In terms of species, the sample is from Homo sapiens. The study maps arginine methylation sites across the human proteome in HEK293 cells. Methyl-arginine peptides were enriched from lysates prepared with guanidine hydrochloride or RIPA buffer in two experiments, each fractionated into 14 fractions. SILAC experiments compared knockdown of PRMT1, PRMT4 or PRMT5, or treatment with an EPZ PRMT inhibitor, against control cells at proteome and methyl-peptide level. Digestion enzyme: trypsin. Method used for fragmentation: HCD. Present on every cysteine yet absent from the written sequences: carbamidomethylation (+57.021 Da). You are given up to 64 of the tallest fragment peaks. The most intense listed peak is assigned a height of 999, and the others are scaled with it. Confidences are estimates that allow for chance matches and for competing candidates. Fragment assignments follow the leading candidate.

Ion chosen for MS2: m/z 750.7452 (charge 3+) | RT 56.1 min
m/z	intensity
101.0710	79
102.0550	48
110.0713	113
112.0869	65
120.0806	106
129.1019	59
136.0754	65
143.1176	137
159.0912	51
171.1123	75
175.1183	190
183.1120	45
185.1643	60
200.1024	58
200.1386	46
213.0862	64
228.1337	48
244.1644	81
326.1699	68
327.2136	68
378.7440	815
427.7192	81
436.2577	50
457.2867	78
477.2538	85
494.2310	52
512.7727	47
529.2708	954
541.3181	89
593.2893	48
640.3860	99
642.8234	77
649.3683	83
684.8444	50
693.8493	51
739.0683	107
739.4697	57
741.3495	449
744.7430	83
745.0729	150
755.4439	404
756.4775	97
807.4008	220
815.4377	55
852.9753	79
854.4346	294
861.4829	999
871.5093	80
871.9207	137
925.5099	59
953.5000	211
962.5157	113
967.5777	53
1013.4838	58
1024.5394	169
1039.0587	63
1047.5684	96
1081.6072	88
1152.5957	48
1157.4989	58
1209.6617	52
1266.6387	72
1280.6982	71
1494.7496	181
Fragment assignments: [(861.4829, "y15++"), (529.2708, "b5"), (378.7440, "y6++"), (741.3495, "b7"), (755.4439, "y13++"), (854.4346, "b8"), (953.5000, "b9"), (175.1183, "y1"), (1494.7496, "b14"), (1024.5394, "b10"), (745.0729, "precursor-NH3+++"), (143.1176, "a2"), (962.5157, "y17++"), (640.3860, "y5-NH3"), (756.4775, "y6"), (541.3181, "y4-NH3"), (1081.6072, "y9-NH3"), (477.2538, "b9++"), (649.3683, "y11++"), (744.7430, "precursor-H2O+++"), (427.7192, "b8++"), (871.5093, "y7"), (852.9753, "y15-NH3++"), (101.0710, "immonium Q"), (171.1123, "b2"), (1266.6387, "b12"), (1280.6982, "y11-NH3"), (327.2136, "b3"), (326.1699, "PDL internal"), (112.0869, "immonium R-NH3"), (213.0862, "DP internal"), (925.5099, "a9"), (200.1024, "AQ internal"), (1209.6617, "y10-NH3"), (436.2577, "y7++"), (228.1337, "NI internal"), (1152.5957, "b11"), (512.7727, "b10++"), (200.1386, "NI-CO internal")]
Peptide matches:
- GLRSDPDLVAQNIDVVLNRR - confident, 99%
Mods: none; Monoisotopic mass: 2249.2240 Da; Error: -4.6 ppm; Intensity explained: 78%; Backbone bonds with an ion: 12 of 19; Organism: Homo sapiens; Stretches of unproven order: G1-L2, S4-D5, P6-D7, V15-R19